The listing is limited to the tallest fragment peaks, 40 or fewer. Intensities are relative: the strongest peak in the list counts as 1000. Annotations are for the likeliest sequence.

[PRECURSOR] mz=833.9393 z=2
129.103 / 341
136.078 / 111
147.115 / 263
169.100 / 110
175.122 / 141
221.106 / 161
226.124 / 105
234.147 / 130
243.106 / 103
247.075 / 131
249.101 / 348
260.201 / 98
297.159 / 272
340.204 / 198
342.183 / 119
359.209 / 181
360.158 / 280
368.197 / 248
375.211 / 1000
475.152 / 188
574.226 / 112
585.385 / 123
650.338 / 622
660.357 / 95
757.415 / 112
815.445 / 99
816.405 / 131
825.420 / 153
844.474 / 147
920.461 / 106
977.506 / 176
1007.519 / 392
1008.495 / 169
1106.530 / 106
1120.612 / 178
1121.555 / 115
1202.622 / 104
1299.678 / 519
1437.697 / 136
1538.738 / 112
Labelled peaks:
129.103,y_1-H2O
147.115,y_1
169.100,b_2
297.159,b_4
340.204,a_5
368.197,b_5
650.338,y_11^2+
825.420,precursor-NH3^2+
977.506,y_8
1202.622,y_10
1299.678,y_11
Peptide matches:
1) APAGAPPQPQDLEFTK (prob. 0.90)
Mods: none
Molecular formula: C75H115N19O24
Backbone bonds with an ion: 6 of 15
Protein's organism: Homo sapiens
Neutral mass: 1665.864 Da

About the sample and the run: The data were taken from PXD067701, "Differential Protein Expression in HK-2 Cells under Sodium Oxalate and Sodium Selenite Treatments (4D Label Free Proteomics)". The sample is from Homo sapiens. Sample details: strain: HK-2; material: cells. Digestion: trypsin. Tandem mass spectra were obtained on Q Exactive by means of HCD fragmentation.